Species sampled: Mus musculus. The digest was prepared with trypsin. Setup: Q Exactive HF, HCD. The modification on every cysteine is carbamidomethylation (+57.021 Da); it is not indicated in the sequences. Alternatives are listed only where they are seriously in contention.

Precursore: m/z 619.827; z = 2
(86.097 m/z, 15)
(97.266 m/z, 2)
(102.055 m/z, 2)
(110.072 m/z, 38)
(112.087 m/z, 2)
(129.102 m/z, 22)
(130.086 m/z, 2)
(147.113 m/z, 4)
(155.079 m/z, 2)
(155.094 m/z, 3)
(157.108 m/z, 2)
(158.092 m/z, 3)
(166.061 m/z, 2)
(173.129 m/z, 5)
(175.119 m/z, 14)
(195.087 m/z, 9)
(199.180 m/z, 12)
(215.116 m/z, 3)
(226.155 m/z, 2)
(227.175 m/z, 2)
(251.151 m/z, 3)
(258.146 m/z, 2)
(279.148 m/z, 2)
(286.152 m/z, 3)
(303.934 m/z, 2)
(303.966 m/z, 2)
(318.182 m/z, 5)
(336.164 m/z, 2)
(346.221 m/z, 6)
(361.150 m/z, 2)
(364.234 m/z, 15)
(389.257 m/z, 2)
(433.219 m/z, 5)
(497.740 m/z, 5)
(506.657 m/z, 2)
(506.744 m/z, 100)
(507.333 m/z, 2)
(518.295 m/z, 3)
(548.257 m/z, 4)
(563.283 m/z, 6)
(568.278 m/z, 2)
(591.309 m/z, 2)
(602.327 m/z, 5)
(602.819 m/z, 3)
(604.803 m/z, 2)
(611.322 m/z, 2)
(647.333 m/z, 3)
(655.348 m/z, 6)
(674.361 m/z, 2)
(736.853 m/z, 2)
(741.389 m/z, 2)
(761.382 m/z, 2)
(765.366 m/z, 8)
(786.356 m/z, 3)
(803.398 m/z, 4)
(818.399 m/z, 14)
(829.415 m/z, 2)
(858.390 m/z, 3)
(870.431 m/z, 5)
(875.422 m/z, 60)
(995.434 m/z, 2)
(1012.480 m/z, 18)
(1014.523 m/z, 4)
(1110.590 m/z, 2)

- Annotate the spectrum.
  175.119: y1
518.295: y4
647.333: y5
761.382: y6
818.399: y7
875.422: y8
1012.480: y9
506.744: y9^2
563.283: y10^2
227.175: b2
364.234: b3
157.108: y1-H2O
158.092: y1-NH3
858.390: y8-NH3
497.740: y9-H2O^2
346.221: b3-H2O
199.180: a2
195.087: internal HG
251.151: internal IH
86.097: immonium L/I
102.055: immonium E
110.072: immonium H
112.087: immonium R-NH3

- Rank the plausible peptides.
  1) LIHGGNEETLR | secure

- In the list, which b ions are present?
  b2 and b3.

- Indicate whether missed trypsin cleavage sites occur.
  There are none.

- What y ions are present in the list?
  y1, y4, y5, y6, y7, y8, y9 and y10.

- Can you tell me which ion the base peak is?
  The signal at m/z 506.744 corresponds to y9^2, namely the last 9 residues (HGGNEETLR), charge 2+.